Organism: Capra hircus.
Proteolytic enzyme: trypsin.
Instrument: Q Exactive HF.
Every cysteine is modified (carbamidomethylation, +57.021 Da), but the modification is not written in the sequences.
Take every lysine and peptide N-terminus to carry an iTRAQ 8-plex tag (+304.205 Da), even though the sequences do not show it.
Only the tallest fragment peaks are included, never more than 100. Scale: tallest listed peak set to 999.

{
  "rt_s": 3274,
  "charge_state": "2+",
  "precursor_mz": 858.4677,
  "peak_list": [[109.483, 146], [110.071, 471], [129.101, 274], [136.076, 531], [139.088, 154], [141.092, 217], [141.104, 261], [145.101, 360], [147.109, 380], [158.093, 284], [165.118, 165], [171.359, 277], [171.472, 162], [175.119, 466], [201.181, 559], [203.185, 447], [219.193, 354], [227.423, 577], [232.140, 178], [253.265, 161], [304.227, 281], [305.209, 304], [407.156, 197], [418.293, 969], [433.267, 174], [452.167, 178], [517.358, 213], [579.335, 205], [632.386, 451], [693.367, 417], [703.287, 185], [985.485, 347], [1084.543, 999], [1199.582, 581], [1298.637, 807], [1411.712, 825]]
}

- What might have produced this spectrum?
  {"IVDVYENLYAGR": "99%"}

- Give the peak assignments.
  1084.543: y9, 418.293: b1, 1298.637: y11, 1199.582: y10, 136.076: imm Y, 175.119: y1, 632.386: b3, 693.367: y6, 985.485: y8, 158.093: y1-NH3, 517.358: b2, 579.335: y5, 407.156: int. YEN, 232.140: y2

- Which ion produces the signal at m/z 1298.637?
  The peak at m/z 1298.637 is assigned to y11, which represents the last 11 residues (VDVYENLYAGR), charge 1+.

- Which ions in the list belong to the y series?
  y1, y2, y5, y6, y8, y9, y10 and y11.